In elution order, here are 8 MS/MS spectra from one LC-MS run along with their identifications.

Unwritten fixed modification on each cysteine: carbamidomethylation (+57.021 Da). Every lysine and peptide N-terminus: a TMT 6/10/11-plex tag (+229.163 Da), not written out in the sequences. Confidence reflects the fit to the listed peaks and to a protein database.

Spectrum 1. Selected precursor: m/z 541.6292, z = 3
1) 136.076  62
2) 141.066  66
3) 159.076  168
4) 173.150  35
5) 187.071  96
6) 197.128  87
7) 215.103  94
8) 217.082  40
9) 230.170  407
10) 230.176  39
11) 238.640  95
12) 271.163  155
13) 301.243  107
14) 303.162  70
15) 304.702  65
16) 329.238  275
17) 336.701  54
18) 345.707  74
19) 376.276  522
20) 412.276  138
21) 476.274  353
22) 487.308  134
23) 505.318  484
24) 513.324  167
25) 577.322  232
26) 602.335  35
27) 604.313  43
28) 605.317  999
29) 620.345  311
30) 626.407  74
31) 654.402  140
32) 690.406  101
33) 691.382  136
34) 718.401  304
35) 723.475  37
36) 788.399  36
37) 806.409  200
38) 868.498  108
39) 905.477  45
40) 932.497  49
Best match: VM(ox)EIVDADEK
Probability: 99%
Modified residues: oxidation on M2
Stretches of unproven order: none
Peak labels:
1) 136.076  62 = ?
2) 141.066  66 = ?
3) 159.076  168 = internal-DA-28
4) 173.150  35 = ?
5) 187.071  96 = internal-DA
6) 197.128  87 = ?
7) 215.103  94 = internal-VD
8) 217.082  40 = ?
9) 230.170  407 = intact tag
10) 230.176  39 = ?
11) 238.640  95 = ?
12) 271.163  155 = ?
13) 301.243  107 = a1
14) 303.162  70 = ?
15) 304.702  65 = ?
16) 329.238  275 = b1
17) 336.701  54 = ?
18) 345.707  74 = ?
19) 376.276  522 = y1
20) 412.276  138 = b2-64
21) 476.274  353 = b2
22) 487.308  134 = y2-18
23) 505.318  484 = y2
24) 513.324  167 = ?
25) 577.322  232 = a3
26) 602.335  35 = y3-18
27) 604.313  43 = ?
28) 605.317  999 = b3
29) 620.345  311 = y3
30) 626.407  74 = ?
31) 654.402  140 = b4-64
32) 690.406  101 = a4
33) 691.382  136 = y4
34) 718.401  304 = b4
35) 723.475  37 = ?
36) 788.399  36 = y5-18
37) 806.409  200 = y5
38) 868.498  108 = b6-64
39) 905.477  45 = y6
40) 932.497  49 = b6

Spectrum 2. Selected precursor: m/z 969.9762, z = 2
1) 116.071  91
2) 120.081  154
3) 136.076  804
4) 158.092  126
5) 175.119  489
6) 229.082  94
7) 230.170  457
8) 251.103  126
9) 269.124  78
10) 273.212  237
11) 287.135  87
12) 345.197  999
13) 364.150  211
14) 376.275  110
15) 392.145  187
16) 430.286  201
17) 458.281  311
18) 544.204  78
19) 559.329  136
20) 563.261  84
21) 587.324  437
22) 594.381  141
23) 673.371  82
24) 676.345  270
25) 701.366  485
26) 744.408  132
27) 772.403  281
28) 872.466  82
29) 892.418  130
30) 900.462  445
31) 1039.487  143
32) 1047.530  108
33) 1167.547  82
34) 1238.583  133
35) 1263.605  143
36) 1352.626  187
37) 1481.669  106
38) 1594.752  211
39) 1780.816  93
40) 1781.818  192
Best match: DLENAQFSEIQMER
Probability: 99%
Modified residues: only the fixed ones
Stretches of unproven order: S8-E9, Q11-E13
Peak labels:
1) 116.071  91 = ?
2) 120.081  154 = immonium F
3) 136.076  804 = ?
4) 158.092  126 = y1-17
5) 175.119  489 = y1
6) 229.082  94 = ?
7) 230.170  457 = intact tag
8) 251.103  126 = ?
9) 269.124  78 = ?
10) 273.212  237 = ?
11) 287.135  87 = y2-17
12) 345.197  999 = b1
13) 364.150  211 = internal-FSE
14) 376.275  110 = ?
15) 392.145  187 = ?
16) 430.286  201 = a2
17) 458.281  311 = b2
18) 544.204  78 = ?
19) 559.329  136 = a3
20) 563.261  84 = y4
21) 587.324  437 = b3
22) 594.381  141 = ?
23) 673.371  82 = a4
24) 676.345  270 = y5
25) 701.366  485 = b4
26) 744.408  132 = a5
27) 772.403  281 = b5
28) 872.466  82 = a6
29) 892.418  130 = y7
30) 900.462  445 = b6
31) 1039.487  143 = y8
32) 1047.530  108 = b7
33) 1167.547  82 = y9
34) 1238.583  133 = y10
35) 1263.605  143 = b9
36) 1352.626  187 = y11
37) 1481.669  106 = y12
38) 1594.752  211 = y13
39) 1780.816  93 = ?
40) 1781.818  192 = ?

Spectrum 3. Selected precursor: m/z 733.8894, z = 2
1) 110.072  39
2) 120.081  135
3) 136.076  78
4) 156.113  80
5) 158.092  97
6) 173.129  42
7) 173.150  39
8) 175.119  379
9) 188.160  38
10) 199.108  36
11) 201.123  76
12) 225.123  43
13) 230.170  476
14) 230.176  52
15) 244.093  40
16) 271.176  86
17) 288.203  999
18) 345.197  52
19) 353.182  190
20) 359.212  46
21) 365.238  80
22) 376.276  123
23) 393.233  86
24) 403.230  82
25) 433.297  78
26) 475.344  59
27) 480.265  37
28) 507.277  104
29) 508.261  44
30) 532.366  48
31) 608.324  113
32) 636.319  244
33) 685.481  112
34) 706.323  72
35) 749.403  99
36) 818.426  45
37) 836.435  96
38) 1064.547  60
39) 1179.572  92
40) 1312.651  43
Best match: YNELSLDDIR
Probability: 99%
Modified residues: only the fixed ones
Stretches of unproven order: L6-D7
Peak labels:
1) 110.072  39 = ?
2) 120.081  135 = ?
3) 136.076  78 = immonium Y
4) 156.113  80 = ?
5) 158.092  97 = y1-17
6) 173.129  42 = internal-LS-28
7) 173.150  39 = ?
8) 175.119  379 = y1
9) 188.160  38 = ?
10) 199.108  36 = ?
11) 201.123  76 = internal-LS
12) 225.123  43 = ?
13) 230.170  476 = intact tag
14) 230.176  52 = ?
15) 244.093  40 = internal-NE
16) 271.176  86 = y2-17
17) 288.203  999 = y2
18) 345.197  52 = ?
19) 353.182  190 = ?
20) 359.212  46 = ?
21) 365.238  80 = a1
22) 376.276  123 = ?
23) 393.233  86 = b1
24) 403.230  82 = y3
25) 433.297  78 = ?
26) 475.344  59 = ?
27) 480.265  37 = ?
28) 507.277  104 = b2
29) 508.261  44 = ?
30) 532.366  48 = ?
31) 608.324  113 = a3
32) 636.319  244 = b3
33) 685.481  112 = ?
34) 706.323  72 = ?
35) 749.403  99 = b4
36) 818.426  45 = b5-18
37) 836.435  96 = b5
38) 1064.547  60 = b7
39) 1179.572  92 = b8
40) 1312.651  43 = ?

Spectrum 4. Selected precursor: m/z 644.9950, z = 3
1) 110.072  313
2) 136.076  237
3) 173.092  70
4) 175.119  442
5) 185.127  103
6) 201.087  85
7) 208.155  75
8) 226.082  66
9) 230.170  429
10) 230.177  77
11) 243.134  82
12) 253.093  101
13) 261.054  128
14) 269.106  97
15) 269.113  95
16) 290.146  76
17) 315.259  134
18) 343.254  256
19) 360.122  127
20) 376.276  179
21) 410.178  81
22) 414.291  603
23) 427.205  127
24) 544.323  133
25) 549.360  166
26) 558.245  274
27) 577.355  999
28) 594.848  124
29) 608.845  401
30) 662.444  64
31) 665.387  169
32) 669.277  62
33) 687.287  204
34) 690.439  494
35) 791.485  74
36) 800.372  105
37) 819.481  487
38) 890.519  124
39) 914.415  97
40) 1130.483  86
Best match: IAYLEAENLEMHDR
Probability: 99%
Modified residues: only the fixed ones
Stretches of unproven order: none
Peak labels:
1) 110.072  313 = immonium H
2) 136.076  237 = immonium Y
3) 173.092  70 = internal-EA-28
4) 175.119  442 = y1
5) 185.127  103 = ?
6) 201.087  85 = internal-EA
7) 208.155  75 = ?
8) 226.082  66 = ?
9) 230.170  429 = intact tag
10) 230.177  77 = ?
11) 243.134  82 = internal-LE
12) 253.093  101 = internal-HD
13) 261.054  128 = ?
14) 269.106  97 = internal-MH
15) 269.113  95 = ?
16) 290.146  76 = y2
17) 315.259  134 = a1
18) 343.254  256 = b1
19) 360.122  127 = ?
20) 376.276  179 = ?
21) 410.178  81 = y3-17
22) 414.291  603 = b2
23) 427.205  127 = y3
24) 544.323  133 = ?
25) 549.360  166 = a3
26) 558.245  274 = y4
27) 577.355  999 = b3
28) 594.848  124 = ?
29) 608.845  401 = ?
30) 662.444  64 = a4
31) 665.387  169 = ?
32) 669.277  62 = y5-18
33) 687.287  204 = y5
34) 690.439  494 = b4
35) 791.485  74 = a5
36) 800.372  105 = y6
37) 819.481  487 = b5
38) 890.519  124 = b6
39) 914.415  97 = y7
40) 1130.483  86 = ?

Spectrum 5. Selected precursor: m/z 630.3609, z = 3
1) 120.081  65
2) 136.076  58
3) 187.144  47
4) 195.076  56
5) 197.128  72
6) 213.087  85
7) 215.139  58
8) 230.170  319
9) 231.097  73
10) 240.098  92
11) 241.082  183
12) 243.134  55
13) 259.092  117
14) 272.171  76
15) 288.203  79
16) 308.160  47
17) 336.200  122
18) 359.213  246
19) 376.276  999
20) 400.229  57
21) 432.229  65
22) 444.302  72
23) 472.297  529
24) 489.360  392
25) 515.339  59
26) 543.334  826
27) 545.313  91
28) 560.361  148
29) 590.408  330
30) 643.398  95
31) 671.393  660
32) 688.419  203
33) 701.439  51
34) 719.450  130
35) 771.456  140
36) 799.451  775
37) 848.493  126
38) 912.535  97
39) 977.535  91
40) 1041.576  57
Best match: ELAQQIEEETIK
Probability: 99%
Modified residues: only the fixed ones
Stretches of unproven order: none
Peak labels:
1) 120.081  65 = ?
2) 136.076  58 = ?
3) 187.144  47 = internal-TI-28
4) 195.076  56 = ?
5) 197.128  72 = internal-TI-18
6) 213.087  85 = internal-ET-18
7) 215.139  58 = internal-TI
8) 230.170  319 = intact tag
9) 231.097  73 = internal-ET
10) 240.098  92 = ?
11) 241.082  183 = internal-EE-18
12) 243.134  55 = internal-IE
13) 259.092  117 = internal-EE
14) 272.171  76 = ?
15) 288.203  79 = ?
16) 308.160  47 = ?
17) 336.200  122 = ?
18) 359.213  246 = b1
19) 376.276  999 = y1
20) 400.229  57 = ?
21) 432.229  65 = ?
22) 444.302  72 = a2
23) 472.297  529 = b2
24) 489.360  392 = y2
25) 515.339  59 = a3
26) 543.334  826 = b3
27) 545.313  91 = ?
28) 560.361  148 = ?
29) 590.408  330 = y3
30) 643.398  95 = a4
31) 671.393  660 = b4
32) 688.419  203 = ?
33) 701.439  51 = y4-18
34) 719.450  130 = y4
35) 771.456  140 = a5
36) 799.451  775 = b5
37) 848.493  126 = y5
38) 912.535  97 = b6
39) 977.535  91 = y6
40) 1041.576  57 = b7

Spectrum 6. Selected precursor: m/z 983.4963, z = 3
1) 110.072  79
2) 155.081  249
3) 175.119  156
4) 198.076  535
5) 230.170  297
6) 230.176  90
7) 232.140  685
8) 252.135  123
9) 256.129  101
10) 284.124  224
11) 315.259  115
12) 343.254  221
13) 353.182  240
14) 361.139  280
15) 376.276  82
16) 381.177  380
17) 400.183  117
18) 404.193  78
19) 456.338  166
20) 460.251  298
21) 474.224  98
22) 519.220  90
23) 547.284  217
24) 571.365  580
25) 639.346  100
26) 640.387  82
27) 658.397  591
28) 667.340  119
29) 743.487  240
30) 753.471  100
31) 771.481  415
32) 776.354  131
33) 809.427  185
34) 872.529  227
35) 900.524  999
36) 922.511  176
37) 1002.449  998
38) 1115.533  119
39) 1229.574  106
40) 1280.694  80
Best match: LLDSLEPPGEPGPSTNIPENDTVDGR
Probability: 99%
Modified residues: only the fixed ones
Stretches of unproven order: P7-E10, P11-T15, P18-E19, N20-D21, T22-D24
Peak labels:
1) 110.072  79 = ?
2) 155.081  249 = internal-PG
3) 175.119  156 = y1
4) 198.076  535 = ?
5) 230.170  297 = intact tag
6) 230.176  90 = ?
7) 232.140  685 = y2
8) 252.135  123 = internal-PPG
9) 256.129  101 = ?
10) 284.124  224 = internal-PGE
11) 315.259  115 = a1
12) 343.254  221 = b1
13) 353.182  240 = ?
14) 361.139  280 = ?
15) 376.276  82 = ?
16) 381.177  380 = internal-EPPG
17) 400.183  117 = internal-PSTN
18) 404.193  78 = ?
19) 456.338  166 = b2
20) 460.251  298 = ?
21) 474.224  98 = ?
22) 519.220  90 = ?
23) 547.284  217 = y5
24) 571.365  580 = b3
25) 639.346  100 = ?
26) 640.387  82 = b4-18
27) 658.397  591 = b4
28) 667.340  119 = ?
29) 743.487  240 = a5
30) 753.471  100 = b5-18
31) 771.481  415 = b5
32) 776.354  131 = y7
33) 809.427  185 = ?
34) 872.529  227 = a6
35) 900.524  999 = b6
36) 922.511  176 = ?
37) 1002.449  998 = y9
38) 1115.533  119 = y10
39) 1229.574  106 = y11
40) 1280.694  80 = b10

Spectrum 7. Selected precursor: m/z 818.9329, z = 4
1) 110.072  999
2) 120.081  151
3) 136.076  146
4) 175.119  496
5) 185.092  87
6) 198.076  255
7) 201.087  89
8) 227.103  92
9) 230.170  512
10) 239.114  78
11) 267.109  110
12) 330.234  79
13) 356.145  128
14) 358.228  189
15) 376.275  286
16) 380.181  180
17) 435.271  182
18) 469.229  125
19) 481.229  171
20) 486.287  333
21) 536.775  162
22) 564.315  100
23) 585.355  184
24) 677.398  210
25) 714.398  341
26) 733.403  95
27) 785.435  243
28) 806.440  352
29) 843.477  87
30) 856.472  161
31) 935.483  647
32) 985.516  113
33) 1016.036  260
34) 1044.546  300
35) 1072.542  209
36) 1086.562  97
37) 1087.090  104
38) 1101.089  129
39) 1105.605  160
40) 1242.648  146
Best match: QQVEAAETIKEETDGLHEELEFIR
Probability: 99%
Modified residues: only the fixed ones
Stretches of unproven order: I9-E11, E12-D14, F22-I23
Peak labels:
1) 110.072  999 = immonium H
2) 120.081  151 = immonium F
3) 136.076  146 = ?
4) 175.119  496 = y1
5) 185.092  87 = ?
6) 198.076  255 = ?
7) 201.087  89 = internal-EA
8) 227.103  92 = ?
9) 230.170  512 = intact tag
10) 239.114  78 = internal-HE-28
11) 267.109  110 = internal-HE
12) 330.234  79 = a1
13) 356.145  128 = ?
14) 358.228  189 = b1
15) 376.275  286 = ?
16) 380.181  180 = ?
17) 435.271  182 = y3
18) 469.229  125 = ?
19) 481.229  171 = ?
20) 486.287  333 = b2
21) 536.775  162 = y8^2
22) 564.315  100 = y4
23) 585.355  184 = b3
24) 677.398  210 = y5
25) 714.398  341 = b4
26) 733.403  95 = ?
27) 785.435  243 = b5
28) 806.440  352 = y6
29) 843.477  87 = b11^2
30) 856.472  161 = b6
31) 935.483  647 = y7
32) 985.516  113 = b7
33) 1016.036  260 = b14^2
34) 1044.546  300 = b15^2
35) 1072.542  209 = y8
36) 1086.562  97 = b8
37) 1087.090  104 = ?
38) 1101.089  129 = b16^2
39) 1105.605  160 = ?
40) 1242.648  146 = y10

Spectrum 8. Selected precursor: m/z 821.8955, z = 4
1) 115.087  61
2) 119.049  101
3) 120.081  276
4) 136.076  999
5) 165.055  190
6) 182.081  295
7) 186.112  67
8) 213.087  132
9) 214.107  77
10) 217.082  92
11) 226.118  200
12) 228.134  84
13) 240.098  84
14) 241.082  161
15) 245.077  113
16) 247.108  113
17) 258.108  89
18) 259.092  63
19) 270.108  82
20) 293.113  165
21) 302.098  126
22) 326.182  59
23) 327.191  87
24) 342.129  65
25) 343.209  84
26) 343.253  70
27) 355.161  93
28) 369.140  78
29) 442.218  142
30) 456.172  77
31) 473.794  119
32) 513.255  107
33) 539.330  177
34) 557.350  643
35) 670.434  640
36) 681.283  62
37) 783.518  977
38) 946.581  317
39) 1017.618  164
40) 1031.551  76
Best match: IVDILYATDEGFVIPDEGGPQEEQEEY
Probability: 90%
Modified residues: only the fixed ones
Stretches of unproven order: V2-D3, T8-E26
Peak labels:
1) 115.087  61 = ?
2) 119.049  101 = ?
3) 120.081  276 = immonium F
4) 136.076  999 = immonium Y
5) 165.055  190 = ?
6) 182.081  295 = y1
7) 186.112  67 = ?
8) 213.087  132 = internal-PD
9) 214.107  77 = ?
10) 217.082  92 = internal-TD
11) 226.118  200 = internal-PQ
12) 228.134  84 = ?
13) 240.098  84 = internal-QE-18
14) 241.082  161 = internal-EE-18
15) 245.077  113 = internal-DE
16) 247.108  113 = ?
17) 258.108  89 = internal-QE
18) 259.092  63 = internal-EE
19) 270.108  82 = ?
20) 293.113  165 = y2-18
21) 302.098  126 = internal-DEG
22) 326.182  59 = ?
23) 327.191  87 = ?
24) 342.129  65 = internal-PDE
25) 343.209  84 = ?
26) 343.253  70 = b1
27) 355.161  93 = internal-PQE
28) 369.140  78 = ?
29) 442.218  142 = ?
30) 456.172  77 = internal-PDEGG
31) 473.794  119 = ?
32) 513.255  107 = ?
33) 539.330  177 = ?
34) 557.350  643 = b3
35) 670.434  640 = b4
36) 681.283  62 = ?
37) 783.518  977 = b5
38) 946.581  317 = b6
39) 1017.618  164 = b7
40) 1031.551  76 = ?

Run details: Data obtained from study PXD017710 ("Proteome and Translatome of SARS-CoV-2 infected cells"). The specimen is from Homo sapiens. Sample conditions: run type: fraction series; material: cells; fraction: 2. Peptides were produced with trypsin as the protease. Fragmentation by HCD; spectra measured on Q Exactive HF.